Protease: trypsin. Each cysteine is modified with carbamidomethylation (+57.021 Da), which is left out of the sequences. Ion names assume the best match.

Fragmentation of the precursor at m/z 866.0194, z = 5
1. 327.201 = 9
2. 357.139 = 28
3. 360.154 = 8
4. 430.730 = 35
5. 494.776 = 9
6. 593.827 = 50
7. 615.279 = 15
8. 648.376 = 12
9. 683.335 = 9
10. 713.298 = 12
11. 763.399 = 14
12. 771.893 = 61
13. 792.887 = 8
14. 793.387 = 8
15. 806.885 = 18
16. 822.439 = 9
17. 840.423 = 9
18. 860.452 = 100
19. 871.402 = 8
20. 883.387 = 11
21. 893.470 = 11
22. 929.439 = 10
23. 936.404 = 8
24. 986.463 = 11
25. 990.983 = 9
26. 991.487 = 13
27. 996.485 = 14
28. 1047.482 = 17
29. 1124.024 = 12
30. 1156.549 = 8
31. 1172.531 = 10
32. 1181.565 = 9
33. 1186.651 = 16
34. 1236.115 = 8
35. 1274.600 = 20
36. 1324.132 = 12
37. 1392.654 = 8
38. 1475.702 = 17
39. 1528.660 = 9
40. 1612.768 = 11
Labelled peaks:
y6 648.376
y7 +D 763.399
y8 +P 860.452
y8++ 430.730
y9++ +K 494.776
y11 +PT 1186.651
y11++ 593.827
y15++ 771.893
y16++ +H 840.423
y19++ +SDV 990.983
b7 713.298
b10 +GLL 996.485
b12 +GQ 1181.565
b14 +FF 1475.702
b15 +H 1612.768
b15++ 806.885
b18++ +PFD 986.463
b20++ +FQ 1124.024
b23++ +VSD 1274.600
b24++ +V 1324.132
b25++ +H 1392.654
b29+++ 1047.482
internal PTK 327.201
internal PGSD 357.139
internal PFD 360.154
internal PDATMV 615.279
y19++ 13C 991.487
Proposed peptide: GMSAQTHGLLGQFFHPFDFQVSDVHPGSDPTKPDATMVVK
How sure: highly likely
Calculated mass: 4325.0674 Da
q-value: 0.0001
Stretches of unproven order: G1-H7, G8-L10, G11-Q12, P16-D18, F19-Q20, S22-D23, P26-D29, P30-T31, A35-K40